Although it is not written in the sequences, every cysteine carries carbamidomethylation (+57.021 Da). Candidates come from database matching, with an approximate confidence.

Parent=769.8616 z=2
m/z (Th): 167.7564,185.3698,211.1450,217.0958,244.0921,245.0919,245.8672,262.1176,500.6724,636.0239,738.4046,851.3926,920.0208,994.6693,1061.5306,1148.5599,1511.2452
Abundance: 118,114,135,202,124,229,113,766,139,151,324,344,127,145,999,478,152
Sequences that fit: {"FNESPISVQTCEK": "fairly confident, 90%"}
Formula: C65H103N17O24S
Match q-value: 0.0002
Species: Caenorhabditis elegans
Precursor neutral mass: 1537.709 Da
Order taken from the database: F1-N2, P5-I6, S7-K13
Annotation: 1061.5306 y9 | 262.1176 b2 | 1148.5599 y10 | 851.3926 y7 | 245.0919 b2-NH3 | 211.1450 int(PI) | 244.0921 int(NE)

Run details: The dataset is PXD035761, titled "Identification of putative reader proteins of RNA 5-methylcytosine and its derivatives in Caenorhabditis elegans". Species sampled: Caenorhabditis elegans. Experimental condition: material: whole worm lysate, RNA bait pulldown; time: gravid adult; medium: NGM plates with E. coli HB101. Protease for the digest: trypsin. Source instrument: Q Exactive. Fragment m/z values are singly charged equivalents where a charge could be assigned, and as recorded otherwise.